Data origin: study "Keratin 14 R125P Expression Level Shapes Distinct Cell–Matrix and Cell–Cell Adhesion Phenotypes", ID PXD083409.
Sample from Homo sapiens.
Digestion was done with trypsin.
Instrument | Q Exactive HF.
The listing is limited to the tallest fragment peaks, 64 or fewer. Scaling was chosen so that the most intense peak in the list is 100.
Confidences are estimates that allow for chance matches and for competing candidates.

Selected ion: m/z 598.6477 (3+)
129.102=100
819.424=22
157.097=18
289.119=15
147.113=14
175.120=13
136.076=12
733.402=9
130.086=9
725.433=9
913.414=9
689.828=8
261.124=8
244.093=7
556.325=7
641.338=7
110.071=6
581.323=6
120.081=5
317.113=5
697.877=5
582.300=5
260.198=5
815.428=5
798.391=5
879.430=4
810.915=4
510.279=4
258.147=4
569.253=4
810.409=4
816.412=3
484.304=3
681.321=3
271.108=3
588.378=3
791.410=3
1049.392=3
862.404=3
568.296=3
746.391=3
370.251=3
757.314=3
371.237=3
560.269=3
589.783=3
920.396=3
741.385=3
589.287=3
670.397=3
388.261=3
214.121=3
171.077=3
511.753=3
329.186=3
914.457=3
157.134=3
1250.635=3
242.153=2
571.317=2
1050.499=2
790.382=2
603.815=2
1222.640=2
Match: GVGDAINNGRDHSIQIK (99%)
PTMs: none
Chemical formula: C74H124N26O26
Mass error: +1.8 ppm
Intensity explained: 54%
Cleavages seen: 10 of 16
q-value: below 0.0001
Assigned peaks:
* 147.113 = y1
* 260.198 = y2
* 388.261 = y3
* 588.378 = y5
* 725.433 = y6
* 641.338 = y11^2+
* 697.877 = y12^2+
* 733.402 = y13^2+
* 819.424 = y15^2+
* 157.097 = b2
* 214.121 = b3
* 130.086 = y1-17
* 810.409 = y15-18^2+
* 810.915 = y15-17^2+
* 129.102 = a2
* 242.153 = internal-IQ
* 244.093 = internal-GDA
* 110.071 = immonium H